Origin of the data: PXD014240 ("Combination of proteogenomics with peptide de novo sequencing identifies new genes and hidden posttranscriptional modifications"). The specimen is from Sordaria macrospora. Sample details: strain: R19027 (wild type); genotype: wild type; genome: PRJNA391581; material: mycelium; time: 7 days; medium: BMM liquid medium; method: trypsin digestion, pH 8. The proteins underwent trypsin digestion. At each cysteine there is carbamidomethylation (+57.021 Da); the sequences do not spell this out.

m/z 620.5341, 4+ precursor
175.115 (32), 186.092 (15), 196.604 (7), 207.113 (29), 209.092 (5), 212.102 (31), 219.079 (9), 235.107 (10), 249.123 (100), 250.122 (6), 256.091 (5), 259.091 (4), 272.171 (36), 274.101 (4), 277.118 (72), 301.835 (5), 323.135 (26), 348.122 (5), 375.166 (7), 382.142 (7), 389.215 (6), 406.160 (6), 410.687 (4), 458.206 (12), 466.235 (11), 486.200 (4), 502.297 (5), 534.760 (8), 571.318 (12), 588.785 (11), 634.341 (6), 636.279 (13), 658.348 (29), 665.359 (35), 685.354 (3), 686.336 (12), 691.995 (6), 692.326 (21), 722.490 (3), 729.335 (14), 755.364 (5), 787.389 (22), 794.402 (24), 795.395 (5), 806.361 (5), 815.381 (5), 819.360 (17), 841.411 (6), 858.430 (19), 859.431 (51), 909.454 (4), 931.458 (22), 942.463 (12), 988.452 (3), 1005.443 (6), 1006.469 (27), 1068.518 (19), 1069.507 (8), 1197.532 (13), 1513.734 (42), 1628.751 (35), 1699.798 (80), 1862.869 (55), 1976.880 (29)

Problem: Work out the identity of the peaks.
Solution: 249.123 a2, 1699.798 y14, 277.118 b2, 1862.869 y15, 1513.734 y12, 1628.751 y13, 665.359 y5, 175.115 y1, 212.102 internal PN, 207.113 internal YA-CO, 1976.880 y16, 794.402 y6, 931.458 y7, 1068.518 y8, 466.235 y7²⁺, 235.107 internal YA, 534.760 y8²⁺, 375.166 internal PNY, 389.215 y3, 406.160 b3, 841.411 y14-H2O²⁺, 691.995 y17³⁺, 502.297 y4, 806.361 y13-NH3²⁺, 259.091 internal EE

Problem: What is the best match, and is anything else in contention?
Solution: FEEPNYADTSKEHHEYIVDR - 0.99

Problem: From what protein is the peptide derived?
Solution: PEX19 protein (SMACR_05585, A0A8S8ZGQ8), residues 279 to 298.